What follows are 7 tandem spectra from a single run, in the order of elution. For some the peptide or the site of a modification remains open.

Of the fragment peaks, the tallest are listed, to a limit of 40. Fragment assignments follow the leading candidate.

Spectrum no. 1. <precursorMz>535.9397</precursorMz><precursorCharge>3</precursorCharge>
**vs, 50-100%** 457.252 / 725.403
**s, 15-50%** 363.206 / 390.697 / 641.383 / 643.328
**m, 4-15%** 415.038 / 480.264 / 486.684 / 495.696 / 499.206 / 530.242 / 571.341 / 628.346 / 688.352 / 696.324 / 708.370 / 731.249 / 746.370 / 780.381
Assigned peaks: none made
Peptide: unknown
Measured neutral mass: 1604.797 Da

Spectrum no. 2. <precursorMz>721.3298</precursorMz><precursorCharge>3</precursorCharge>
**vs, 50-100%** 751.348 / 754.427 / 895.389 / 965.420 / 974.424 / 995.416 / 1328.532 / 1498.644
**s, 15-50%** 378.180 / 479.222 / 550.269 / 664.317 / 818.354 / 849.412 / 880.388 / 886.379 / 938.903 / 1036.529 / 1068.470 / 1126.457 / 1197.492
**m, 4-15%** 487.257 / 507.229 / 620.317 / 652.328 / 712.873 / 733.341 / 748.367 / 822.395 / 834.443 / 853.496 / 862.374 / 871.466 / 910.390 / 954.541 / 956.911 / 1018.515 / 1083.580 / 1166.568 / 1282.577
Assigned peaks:
mz,ion
895.39,y17²⁺
974.42,y19²⁺
965.42,y19-H2O²⁺
1328.53,y12
751.35,y7
995.42,y9
1197.49,y11
1126.46,y10
664.32,y6
479.22,y4
378.18,y3
938.90,y18²⁺
880.39,y8
886.38,y17-H2O²⁺
1036.53,b11
818.35,y15²⁺
550.27,y5
1282.58,b13
1018.52,b11-H2O
862.37,y8-H2O
834.44,b9
733.34,y7-H2O
Peptide: TIASPGHGIMAMDESNATC[+71.0371]GK
P(correct): 90%
Measured neutral mass: 2160.968 Da

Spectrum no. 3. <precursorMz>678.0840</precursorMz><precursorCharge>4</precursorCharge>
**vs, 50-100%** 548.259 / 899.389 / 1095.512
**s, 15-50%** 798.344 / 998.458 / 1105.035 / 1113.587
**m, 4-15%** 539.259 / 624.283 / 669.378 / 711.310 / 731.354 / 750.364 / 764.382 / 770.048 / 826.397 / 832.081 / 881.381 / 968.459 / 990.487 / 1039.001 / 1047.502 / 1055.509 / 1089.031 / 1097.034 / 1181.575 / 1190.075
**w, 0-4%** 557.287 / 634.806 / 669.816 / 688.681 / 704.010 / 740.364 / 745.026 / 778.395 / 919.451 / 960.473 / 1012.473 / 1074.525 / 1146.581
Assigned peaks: none made
Peptide: no confident match
Measured neutral mass: 2708.307 Da

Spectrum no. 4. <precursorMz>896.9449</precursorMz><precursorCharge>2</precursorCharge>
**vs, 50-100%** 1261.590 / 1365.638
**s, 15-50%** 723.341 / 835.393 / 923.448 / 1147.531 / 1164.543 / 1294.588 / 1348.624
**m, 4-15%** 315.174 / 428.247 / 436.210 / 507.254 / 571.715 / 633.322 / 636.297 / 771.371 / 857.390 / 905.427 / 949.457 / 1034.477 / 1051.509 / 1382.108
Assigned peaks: none made
Peptide: unknown
Measured neutral mass: 1791.875 Da

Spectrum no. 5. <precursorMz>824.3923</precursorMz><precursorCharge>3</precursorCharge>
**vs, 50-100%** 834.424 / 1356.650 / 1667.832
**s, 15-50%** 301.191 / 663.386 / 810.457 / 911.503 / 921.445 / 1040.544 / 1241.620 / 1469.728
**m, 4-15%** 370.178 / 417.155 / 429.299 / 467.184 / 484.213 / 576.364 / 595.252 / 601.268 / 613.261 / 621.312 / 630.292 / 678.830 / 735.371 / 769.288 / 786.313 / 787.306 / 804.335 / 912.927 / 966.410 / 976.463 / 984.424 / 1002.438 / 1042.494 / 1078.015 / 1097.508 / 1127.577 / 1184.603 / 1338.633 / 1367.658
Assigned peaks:
mz,ion
1356.65,y13
1667.83,y16
834.42,y16²⁺
1241.62,y12
921.45,y17²⁺
301.19,y3
911.50,y8
810.46,y7
663.39,y6
1469.73,y14
1040.54,y9
984.42,b10-H2O
1127.58,y10
1042.49,y19²⁺
1184.60,y11
1078.02,y20²⁺
786.31,b8-H2O
976.46,y18-H2O²⁺
804.34,b8
1338.63,y13-H2O
613.26,b7-NH3
912.93,y17-NH3²⁺
678.83,y13²⁺
630.29,b7
735.37,y14²⁺
370.18,b5-H2O
621.31,y12²⁺
1002.44,b10
417.16,internal NQC[+71.0371]
1097.51,b11-H2O
484.21,b6-H2O
787.31,b8-NH3
Peptide: GTGTANQC[+71.0371]PTIDGGSETFSFKPGK
P(correct): 90%
Measured neutral mass: 2470.155 Da

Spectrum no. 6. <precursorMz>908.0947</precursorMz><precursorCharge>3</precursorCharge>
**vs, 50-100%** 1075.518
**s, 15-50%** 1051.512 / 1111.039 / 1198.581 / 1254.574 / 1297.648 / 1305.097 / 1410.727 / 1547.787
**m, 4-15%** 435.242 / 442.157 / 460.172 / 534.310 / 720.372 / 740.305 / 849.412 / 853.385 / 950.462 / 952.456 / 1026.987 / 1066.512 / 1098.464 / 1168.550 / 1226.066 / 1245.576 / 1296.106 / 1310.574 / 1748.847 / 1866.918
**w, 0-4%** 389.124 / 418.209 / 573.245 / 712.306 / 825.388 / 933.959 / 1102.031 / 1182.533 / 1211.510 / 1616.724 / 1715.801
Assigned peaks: none made
Peptide: not identified
Measured neutral mass: 2721.262 Da

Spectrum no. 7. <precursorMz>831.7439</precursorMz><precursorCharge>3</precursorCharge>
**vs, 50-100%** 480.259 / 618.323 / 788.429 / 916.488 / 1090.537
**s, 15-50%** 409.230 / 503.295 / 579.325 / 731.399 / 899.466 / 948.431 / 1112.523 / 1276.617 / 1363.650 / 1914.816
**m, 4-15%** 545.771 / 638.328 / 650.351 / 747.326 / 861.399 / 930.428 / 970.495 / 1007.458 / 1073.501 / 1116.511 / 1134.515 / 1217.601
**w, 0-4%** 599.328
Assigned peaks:
mz,ion
788.43,y8
1090.54,y10
916.49,y9
618.32,y6
503.30,y5
1914.82,y17
1112.52,y20²⁺
731.40,y7
1276.62,y11
1363.65,y12
899.47,y9-NH3
1073.50,y10-NH3
545.77,y10²⁺
1217.60,b12
1007.46,y18²⁺
Peptide: GLVPLVGSYDESWC[+71.0371]QGLDGLASR
P(correct): 90%
Measured neutral mass: 2492.210 Da

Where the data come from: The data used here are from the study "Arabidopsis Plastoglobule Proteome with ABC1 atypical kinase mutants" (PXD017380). Species of origin: Arabidopsis thaliana. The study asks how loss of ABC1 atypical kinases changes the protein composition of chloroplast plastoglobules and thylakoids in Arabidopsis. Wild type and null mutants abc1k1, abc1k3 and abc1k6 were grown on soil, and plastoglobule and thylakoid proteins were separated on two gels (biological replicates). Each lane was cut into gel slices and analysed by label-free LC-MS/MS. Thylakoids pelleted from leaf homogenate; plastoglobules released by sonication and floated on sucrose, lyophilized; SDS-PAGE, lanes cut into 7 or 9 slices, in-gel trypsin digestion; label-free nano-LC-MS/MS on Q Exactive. Digestion of the proteins employed trypsin. The measurements were made on Q Exactive.